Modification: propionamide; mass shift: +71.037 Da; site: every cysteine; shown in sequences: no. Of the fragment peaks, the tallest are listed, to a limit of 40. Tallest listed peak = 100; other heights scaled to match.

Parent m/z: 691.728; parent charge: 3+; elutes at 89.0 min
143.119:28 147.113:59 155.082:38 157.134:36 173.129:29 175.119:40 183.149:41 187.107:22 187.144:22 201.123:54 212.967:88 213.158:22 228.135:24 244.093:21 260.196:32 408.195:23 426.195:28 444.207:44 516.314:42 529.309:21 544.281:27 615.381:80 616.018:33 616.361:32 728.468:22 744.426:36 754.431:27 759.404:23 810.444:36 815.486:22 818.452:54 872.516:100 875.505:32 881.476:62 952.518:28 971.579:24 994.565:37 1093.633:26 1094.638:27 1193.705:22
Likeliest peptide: GLGPIQDSLVVLHELGGQLK
P(correct): 99%
Calculated mass: 2072.1630 Da; Cleavages seen: 10 of 19; Species: Bos taurus; Observed mass: 2072.162 Da
Fragment matches:
mz,ion
147.113,y1 +K
260.196,y2 +L
615.381,y6
744.426,y7 +E
994.565,y9 +LH
1093.633,y10 +V
754.431,y14^2+
818.452,y15^2+ +Q
616.018,y17^3+ +PI
228.135,b3 +GLG
881.476,b9
143.119,a2
444.207,internal-IQDS
1094.638,y10 M+1

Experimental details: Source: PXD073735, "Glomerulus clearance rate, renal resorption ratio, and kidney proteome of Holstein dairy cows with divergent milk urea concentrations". Taxonomy: Bos taurus. The sample: strain: German Holstein; material: kidney cortex and medulla; medium: total mixed ration, 15% crude protein. Digestion: trypsin. The data come from Q Exactive HF.